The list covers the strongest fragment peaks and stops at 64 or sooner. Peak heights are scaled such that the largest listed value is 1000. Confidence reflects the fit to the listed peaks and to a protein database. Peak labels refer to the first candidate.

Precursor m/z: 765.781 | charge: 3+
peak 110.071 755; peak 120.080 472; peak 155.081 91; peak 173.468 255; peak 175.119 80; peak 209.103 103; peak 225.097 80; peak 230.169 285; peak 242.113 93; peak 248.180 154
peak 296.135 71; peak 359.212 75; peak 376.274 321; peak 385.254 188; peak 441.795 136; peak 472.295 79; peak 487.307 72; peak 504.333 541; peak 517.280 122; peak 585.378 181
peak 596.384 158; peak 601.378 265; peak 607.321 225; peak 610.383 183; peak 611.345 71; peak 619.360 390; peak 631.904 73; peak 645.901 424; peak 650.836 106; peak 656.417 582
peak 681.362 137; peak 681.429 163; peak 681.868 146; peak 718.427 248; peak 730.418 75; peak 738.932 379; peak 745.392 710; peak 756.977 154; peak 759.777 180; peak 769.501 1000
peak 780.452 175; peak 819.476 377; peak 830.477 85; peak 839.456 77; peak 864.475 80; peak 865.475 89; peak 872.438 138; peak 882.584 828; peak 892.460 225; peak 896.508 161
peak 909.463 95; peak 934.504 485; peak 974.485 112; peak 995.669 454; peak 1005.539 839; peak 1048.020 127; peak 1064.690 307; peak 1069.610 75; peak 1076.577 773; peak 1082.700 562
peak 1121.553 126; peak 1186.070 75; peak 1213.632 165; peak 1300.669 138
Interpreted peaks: {"y1 +K[TMT6plex]": 376.274, "y2 +Q": 504.333, "y3 +D": 619.360, "y4 +V": 718.427, "y5 +T": 819.476, "y6 +D": 934.504, "y7 +A": 1005.539, "y8 +A": 1076.577, "y9 +H": 1213.632, "y9^2": 607.321, "y10 +S": 1300.669, "y10^2": 650.836, "b1 +[TMT6plex]-E": 359.212, "b2 +L": 472.295, "b3 +L": 585.378, "b4 +A": 656.417, "b5 +L": 769.501, "b6 +L": 882.584, "b7 +L": 995.669, "b8 +S": 1082.700, "b9^2 +H": 610.383, "b10^2 +A": 645.901, "b12^2 +AD": 738.932, "b15^2 +TVD": 896.508, "y2-NH3": 487.307, "b8-H2O": 1064.690, "b9-H2O^2": 601.378, "b13-H2O^2": 780.452, "p-H2O^3": 759.777, "int(HA)": 209.103, "int(SH)": 225.097, "int(SHA)": 296.135, "Imm-H": 110.071, "tag ion": 230.169}
Proposed peptide: [TMT6plex]-ELLALLLSHAADTVDQK[TMT6plex] (firm)
Modifications: a TMT 6/10/11-plex tag on the N-terminus and a TMT 6/10/11-plex tag on K17; Calculated monoisotopic mass: 2294.3251 Da; Intensity explained: 72%; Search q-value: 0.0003; Source protein: Uncharacterized protein (CTHT_0015440, G0S1Z9); Location: 129-145; Organism: Chaetomium thermophilum; Residues whose order the peaks leave open: none

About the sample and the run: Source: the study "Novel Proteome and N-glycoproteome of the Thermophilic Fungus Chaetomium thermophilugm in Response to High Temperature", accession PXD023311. The sample material stems from Thermochaetoides thermophila. Digestion protease: trypsin. Spectra were recorded on Q Exactive Plus using HCD fragmentation.